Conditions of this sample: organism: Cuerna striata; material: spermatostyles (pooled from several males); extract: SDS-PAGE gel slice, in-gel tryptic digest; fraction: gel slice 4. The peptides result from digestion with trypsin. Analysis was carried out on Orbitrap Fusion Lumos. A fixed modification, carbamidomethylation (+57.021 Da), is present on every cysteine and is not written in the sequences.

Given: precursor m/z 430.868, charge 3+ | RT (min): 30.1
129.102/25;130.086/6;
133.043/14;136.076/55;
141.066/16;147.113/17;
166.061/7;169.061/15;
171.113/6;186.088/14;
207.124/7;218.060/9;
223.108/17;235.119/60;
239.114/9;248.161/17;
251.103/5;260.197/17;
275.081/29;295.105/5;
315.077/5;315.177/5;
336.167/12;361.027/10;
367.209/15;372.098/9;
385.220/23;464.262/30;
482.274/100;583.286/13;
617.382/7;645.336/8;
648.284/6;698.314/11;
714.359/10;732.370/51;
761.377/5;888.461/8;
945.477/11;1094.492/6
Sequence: ANCGGVSYPHTK [99%]
Explained intensity: 81%
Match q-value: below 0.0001
Protein: Peptidase S1 domain-containing protein (g.13647, A0A1B6EV87)
Neutral mass: 1289.582 Da
Annotation: 129.102 [y1-H2O] | 130.086 [y1-NH3] | 133.043 [imm. C(cam)] | 136.076 [imm. Y] | 147.113 [y1] | 169.061 [b2-NH3] | 186.088 [b2] | 207.124 [int. PH-CO] | 218.060 [int. CG] | 223.108 [int. SY-CO] | 235.119 [int. PH] | 239.114 [int. HT] | 248.161 [y2] | 251.103 [int. SY] | 275.081 [int. NC] | 336.167 [int. PHT] | 367.209 [y3-H2O] | 385.220 [y3] | 464.262 [y4-H2O] | 482.274 [y4] | 645.336 [y5] | 714.359 [y6-H2O] | 732.370 [y6] | 888.461 [y8] | 945.477 [y9]